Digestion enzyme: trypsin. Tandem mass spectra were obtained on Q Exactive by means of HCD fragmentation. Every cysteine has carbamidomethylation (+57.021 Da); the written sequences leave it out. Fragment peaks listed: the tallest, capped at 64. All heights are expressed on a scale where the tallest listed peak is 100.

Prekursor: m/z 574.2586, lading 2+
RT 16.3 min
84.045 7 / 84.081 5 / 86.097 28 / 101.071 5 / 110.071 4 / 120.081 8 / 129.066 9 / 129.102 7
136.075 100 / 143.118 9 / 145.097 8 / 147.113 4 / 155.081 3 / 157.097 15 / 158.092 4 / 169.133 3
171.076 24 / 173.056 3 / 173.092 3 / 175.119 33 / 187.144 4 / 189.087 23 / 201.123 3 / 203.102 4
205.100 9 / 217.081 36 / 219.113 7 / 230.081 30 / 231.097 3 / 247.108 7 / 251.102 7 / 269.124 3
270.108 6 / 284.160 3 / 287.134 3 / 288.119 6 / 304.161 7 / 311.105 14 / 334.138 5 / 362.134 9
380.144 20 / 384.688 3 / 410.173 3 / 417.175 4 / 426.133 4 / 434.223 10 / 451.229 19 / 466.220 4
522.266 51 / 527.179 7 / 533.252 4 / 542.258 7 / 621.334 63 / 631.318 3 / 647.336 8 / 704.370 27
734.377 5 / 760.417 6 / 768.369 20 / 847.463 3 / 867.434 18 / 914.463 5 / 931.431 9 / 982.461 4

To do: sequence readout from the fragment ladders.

Precursor m/z 574.2586 at 2+ works out to 1146.503 Da neutral mass.

The y series goes from the C-terminus, and its starting value is water plus a proton (19.018):
y1 175.119: +156.101 = R
y2 304.161: +129.042 = E
y3 451.229: +147.068 = F
y4 522.266: +71.037 = A
y5 621.334: +99.068 = V
y6 768.369: +147.035 = M(+15.99)
y7 931.431: +163.062 = Y
Delta mass, final y ion to intact peptide (MH+): 216.08 = a gap (could be D + T, or E + S, in either order)

b ladder as read from the N-terminus, with a proton (1.007) as the base:
b2 217.081: +216.074 = a gap (could be D + T, or E + S, in either order)
b3 380.144: +163.063 = Y
b4 527.179: +147.035 = M(+15.99)

That gives <216.074>YM(ox)VAFER; these steps do not settle the rest.

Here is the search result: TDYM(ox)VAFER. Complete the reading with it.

216.074 = TD (calculated 216.075)
Whole peptide: calculated 1146.502 Da, measured 1146.503.

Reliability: 0.99
Fragment annotation:
84.045,immonium E-H2O
120.081,immonium F
136.075,immonium Y
158.092,y1-NH3
175.119,y1
189.087,a2
217.081,b2
219.113,internal AF
287.134,y2-NH3
304.161,y2
311.105,internal YM(ox)
362.134,b3-H2O
380.144,b3
384.688,y6 2+
410.173,internal YM(ox)V
426.133,internal DYM(ox)
434.223,y7-CH4SO 2+
451.229,y3
466.220,y7 2+
522.266,y4
527.179,b4
542.258,parent-CH4SO 2+
621.334,y5
704.370,y6-CH4SO
768.369,y6
867.434,y7-CH4SO
931.431,y7
982.461,y8-CH4SO